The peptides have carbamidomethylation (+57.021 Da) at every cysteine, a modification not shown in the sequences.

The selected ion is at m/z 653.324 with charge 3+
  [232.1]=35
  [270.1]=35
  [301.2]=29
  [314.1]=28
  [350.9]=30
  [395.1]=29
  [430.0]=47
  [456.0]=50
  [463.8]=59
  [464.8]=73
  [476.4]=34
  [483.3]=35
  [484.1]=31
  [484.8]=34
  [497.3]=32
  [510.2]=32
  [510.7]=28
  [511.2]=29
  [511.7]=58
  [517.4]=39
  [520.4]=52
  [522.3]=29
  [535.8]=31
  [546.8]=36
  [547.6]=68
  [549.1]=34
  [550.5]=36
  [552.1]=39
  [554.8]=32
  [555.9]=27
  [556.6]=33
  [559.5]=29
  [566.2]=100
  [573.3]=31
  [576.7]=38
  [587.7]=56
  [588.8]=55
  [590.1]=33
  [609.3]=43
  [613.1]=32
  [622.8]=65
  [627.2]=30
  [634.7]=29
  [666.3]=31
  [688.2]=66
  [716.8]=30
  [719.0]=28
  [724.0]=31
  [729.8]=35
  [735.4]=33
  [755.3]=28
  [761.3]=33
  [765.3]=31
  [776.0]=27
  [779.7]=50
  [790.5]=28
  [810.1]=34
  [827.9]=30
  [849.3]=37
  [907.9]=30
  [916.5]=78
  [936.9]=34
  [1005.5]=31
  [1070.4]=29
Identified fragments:
566.2 y9²⁺
666.3 y11²⁺ +EA
907.9 y15²⁺
634.7 y16³⁺ +S
301.2 b3 +GSR
314.1 b6²⁺ +TPK
1070.4 b10-H2O
627.2 b6 or y5-NH3
Peptide call: GSRTPKEANM[Oxidation]ILDCPPR (prob. 85%)
Chemical formula: C80H136N26O27S2
Intensity explained: 12%
Bonds covered: 5 of 16
Protein match: HNH endonuclease (Tery_1582, Q115G2)
Taxon: Trichodesmium erythraeum
Precursor neutral mass: 1956.950 Da

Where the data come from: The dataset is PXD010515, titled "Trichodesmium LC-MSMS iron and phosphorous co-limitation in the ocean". Sample from Trichodesmium erythraeum IMS101. Sample conditions: strain: IMS101. Proteolysis was carried out with trypsin. MS/MS acquired on Orbitrap Fusion. MS2 resolution: low (0.5 m/z tolerance).